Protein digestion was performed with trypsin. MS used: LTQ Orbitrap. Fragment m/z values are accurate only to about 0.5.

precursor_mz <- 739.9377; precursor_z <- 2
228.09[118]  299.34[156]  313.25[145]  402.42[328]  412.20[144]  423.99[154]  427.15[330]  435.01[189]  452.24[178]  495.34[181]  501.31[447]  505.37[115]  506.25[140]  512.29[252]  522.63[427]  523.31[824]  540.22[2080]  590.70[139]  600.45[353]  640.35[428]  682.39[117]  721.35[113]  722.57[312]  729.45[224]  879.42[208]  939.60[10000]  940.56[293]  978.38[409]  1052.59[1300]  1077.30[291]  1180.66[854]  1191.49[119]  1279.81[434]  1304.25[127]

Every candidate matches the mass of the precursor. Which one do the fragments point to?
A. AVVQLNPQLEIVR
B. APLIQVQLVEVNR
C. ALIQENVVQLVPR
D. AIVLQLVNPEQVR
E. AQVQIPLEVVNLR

AQVQIPLEVVNLR (E). Looking at matched b and y ions, we get 1 for A, 2 for B, 0 for C, 2 for D and 17 for E.

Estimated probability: 99%
Peak labels: {"939.60": "y8", "540.22": "b5", "1052.59": "y9", "1180.66": "y10", "523.31": "b5-NH3", "501.31": "y4", "1279.81": "y11", "640.35": "y11^2", "978.38": "b9", "600.45": "y5", "427.15": "b4", "402.42": "y3", "722.57": "a7", "940.56": "y8 iso1", "512.29": "a5", "729.45": "y6", "879.42": "b8"}